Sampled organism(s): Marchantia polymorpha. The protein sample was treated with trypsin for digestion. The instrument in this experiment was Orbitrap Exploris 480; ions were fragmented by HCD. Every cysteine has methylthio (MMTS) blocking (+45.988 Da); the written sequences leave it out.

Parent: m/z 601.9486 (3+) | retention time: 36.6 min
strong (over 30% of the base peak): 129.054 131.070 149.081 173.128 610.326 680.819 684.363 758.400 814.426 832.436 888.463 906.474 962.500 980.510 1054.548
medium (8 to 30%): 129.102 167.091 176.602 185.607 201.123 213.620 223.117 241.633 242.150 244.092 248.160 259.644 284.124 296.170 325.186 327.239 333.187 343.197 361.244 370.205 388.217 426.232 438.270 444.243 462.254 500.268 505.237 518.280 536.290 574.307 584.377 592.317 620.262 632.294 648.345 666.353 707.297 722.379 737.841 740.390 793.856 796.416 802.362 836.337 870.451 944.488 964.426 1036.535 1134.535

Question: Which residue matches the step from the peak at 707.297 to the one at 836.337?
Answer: The peaks are 129.040 apart, matching glutamate (E) with residue mass 129.043.

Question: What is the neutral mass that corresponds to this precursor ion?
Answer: 1802.824 Da; that is (m/z − 1.00728) times 3.

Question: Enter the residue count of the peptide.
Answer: It contains 17 residues.

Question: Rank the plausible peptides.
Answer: TVENPEGLKESN[Deamidated]GDGTR, confident, 99%

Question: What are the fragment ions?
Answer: 333.187 is y3 | 505.237 is y5 | 620.262 is y6 | 707.297 is y7 | 836.337 is y8 | 964.426 is y9 | 1134.535 is y11 | 632.294 is y12(2+) | 680.819 is y13(2+) | 737.841 is y14(2+) | 802.362 is y15(2+) | 201.123 is b2 | 793.856 is y15-NH3(2+) | 173.128 is a2 | 284.124 is PEG internal

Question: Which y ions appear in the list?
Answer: y3, y5, y6, y7, y8, y9, y11, y12, y13, y14 and y15.